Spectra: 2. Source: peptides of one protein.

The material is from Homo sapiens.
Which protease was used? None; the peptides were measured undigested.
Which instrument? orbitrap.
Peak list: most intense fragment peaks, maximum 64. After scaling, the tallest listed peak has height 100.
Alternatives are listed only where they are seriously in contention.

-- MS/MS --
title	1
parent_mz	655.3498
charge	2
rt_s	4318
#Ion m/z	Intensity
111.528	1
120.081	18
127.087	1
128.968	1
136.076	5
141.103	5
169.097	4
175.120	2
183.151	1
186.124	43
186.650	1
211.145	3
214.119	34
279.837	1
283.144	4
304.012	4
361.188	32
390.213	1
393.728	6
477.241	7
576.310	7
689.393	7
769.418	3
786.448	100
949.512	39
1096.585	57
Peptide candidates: {"NVFYPLVSQSR": "almost certain"}
What each peak is: y7 = 786.448, y9 = 1096.585, a2 = 186.124, y8 = 949.512, b2 = 214.119, b3 = 361.188, imm. F = 120.081, y4 = 477.241, y6 = 689.393, y5 = 576.310, y7++ = 393.728, imm. Y = 136.076, PL internal = 211.145, y7-NH3 = 769.418, y1 = 175.120, y3 = 390.213, PL-CO internal = 183.151

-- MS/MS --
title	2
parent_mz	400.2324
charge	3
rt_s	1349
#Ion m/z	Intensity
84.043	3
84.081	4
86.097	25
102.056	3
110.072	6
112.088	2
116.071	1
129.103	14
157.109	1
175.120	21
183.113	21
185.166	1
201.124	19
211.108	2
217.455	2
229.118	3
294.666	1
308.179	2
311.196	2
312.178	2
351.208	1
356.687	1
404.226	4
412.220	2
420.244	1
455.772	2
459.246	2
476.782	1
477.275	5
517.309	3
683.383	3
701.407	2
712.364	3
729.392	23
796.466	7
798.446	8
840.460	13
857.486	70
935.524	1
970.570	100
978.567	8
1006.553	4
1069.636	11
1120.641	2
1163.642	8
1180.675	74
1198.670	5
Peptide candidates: {"EVIKNRFHR": "almost certain"}
What each peak is: y7 = 970.570, y6 = 857.486, imm. L/I = 86.097, y5 = 729.392, y1 = 175.120, a2 = 201.124, y6-NH3 = 840.460, y8 = 1069.636, imm. H = 110.072, y7-NH3++ = 477.275, imm. K-NH3 = 84.081, b8-H2O = 1006.553, imm. E-H2O = 84.043, a1 = 102.056, y5-NH3 = 712.364, b2 = 229.118, imm. R-NH3 = 112.088, y3 = 459.246, b2-H2O = 211.108, y2 = 312.178, y4++ = 308.179, y5-NH3++ = 356.687, y1-H2O = 157.109

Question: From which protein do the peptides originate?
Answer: Ubiquitin carboxyl-terminal hydrolase 19 (USP19, O94966).

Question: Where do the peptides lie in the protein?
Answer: EVIKNRFHR (732-740), NVFYPLVSQSR (1306-1316).

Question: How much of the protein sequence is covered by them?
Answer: They account for 20 of the protein's 1318 residues (2%).